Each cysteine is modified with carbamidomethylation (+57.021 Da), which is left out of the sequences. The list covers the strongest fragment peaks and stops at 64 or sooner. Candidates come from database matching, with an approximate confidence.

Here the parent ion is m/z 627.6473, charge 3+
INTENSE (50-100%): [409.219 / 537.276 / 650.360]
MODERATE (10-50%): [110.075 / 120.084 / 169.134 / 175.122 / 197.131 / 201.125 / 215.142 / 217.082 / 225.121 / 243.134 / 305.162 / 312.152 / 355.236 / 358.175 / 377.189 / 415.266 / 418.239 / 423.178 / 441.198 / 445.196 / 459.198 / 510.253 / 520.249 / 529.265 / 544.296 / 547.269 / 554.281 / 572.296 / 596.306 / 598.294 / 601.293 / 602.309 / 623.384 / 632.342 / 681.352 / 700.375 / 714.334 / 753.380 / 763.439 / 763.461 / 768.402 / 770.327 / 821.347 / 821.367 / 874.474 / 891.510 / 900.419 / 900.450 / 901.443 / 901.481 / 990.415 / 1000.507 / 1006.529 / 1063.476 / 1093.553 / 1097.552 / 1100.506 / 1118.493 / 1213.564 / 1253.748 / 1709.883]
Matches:
- ELTDLDTSDQLLQSFR (99%)
Formula: C80H129N21O31
Explained intensity: 49%
Bonds covered: 10 of 15
Peak assignments: 120.084 is immonium F; 175.122 is y1; 215.142 is a2; 217.082 is int TD; 225.121 is b2-H2O; 243.134 is b2; 305.162 is y2-NH3; 355.236 is int QLL; 409.219 is y3; 441.198 is b4-H2O; 445.196 is int TDLD; 520.249 is y4-NH3; 537.276 is y4; 544.296 is a5; 554.281 is b5-H2O; 572.296 is b5; 632.342 is y5-H2O; 650.360 is y5; 763.439 is y6; 874.474 is y7-NH3; 891.510 is y7; 990.415 is b9; 1006.529 is y8; 1093.553 is y9; 1118.493 is b10; 1213.564 is b11-H2O

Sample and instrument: In terms of species, the sample is from Taenia hydatigena. Enzymatic digestion was performed using trypsin. The mass spectrometer used for acquisition was TripleTOF 5600.